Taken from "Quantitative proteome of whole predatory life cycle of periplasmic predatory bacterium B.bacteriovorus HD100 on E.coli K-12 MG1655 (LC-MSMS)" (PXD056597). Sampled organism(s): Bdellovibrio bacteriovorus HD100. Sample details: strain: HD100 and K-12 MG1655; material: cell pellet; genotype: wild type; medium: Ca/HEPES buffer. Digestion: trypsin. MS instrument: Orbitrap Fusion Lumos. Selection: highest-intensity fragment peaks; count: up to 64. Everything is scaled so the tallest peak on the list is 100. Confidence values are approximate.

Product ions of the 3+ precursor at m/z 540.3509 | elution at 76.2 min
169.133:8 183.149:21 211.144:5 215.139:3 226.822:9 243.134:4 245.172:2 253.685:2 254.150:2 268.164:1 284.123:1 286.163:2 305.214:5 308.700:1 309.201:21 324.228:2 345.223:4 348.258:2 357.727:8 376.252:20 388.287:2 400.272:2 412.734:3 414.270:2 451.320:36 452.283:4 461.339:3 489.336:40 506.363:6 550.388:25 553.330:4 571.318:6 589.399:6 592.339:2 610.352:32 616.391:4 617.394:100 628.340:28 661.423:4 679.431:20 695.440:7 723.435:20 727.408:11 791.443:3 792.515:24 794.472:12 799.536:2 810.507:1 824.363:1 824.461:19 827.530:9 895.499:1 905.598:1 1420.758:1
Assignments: 451.320 y1, 550.388 y2, 679.431 y3, 792.515 y4, 905.598 y5, 376.252 b1, 489.336 b2, 617.394 b3, 827.530 b5, 661.423 y3-H2O, 810.507 b5-NH3, 348.258 a1, 461.339 a2, 589.399 a3, 799.536 a5, 183.149 int PI-CO, 211.144 int PI, 215.139 int LE-CO, 243.134 int LE, 324.228 int PIL, 305.214 cleaved tag
Call: [TMTpro]-AIQPILEVK[TMTpro] [0.99]
Chemical formula: C63[13C]14H133N13[15N]4O19 | Monoisotopic mass: 1618.0315 Da | Mass error: -0.4 ppm | Backbone bonds with an ion: 8 of 8 | Source protein: Putative oligopeptide transport system ATP-binding protein (appD, Q6ML33) | Residues: 2-10 | Order taken from the database: none
Likely co-fragmented peptide: [TMTpro]-FTGLAPVGPEGLR (3+), giving 345.223 y3, 553.330 b2, 571.318 y5, 610.352 b3, 628.340 y6, 723.435 b4, 727.408 y7, 794.472 b5, 824.461 y8, 895.499 y9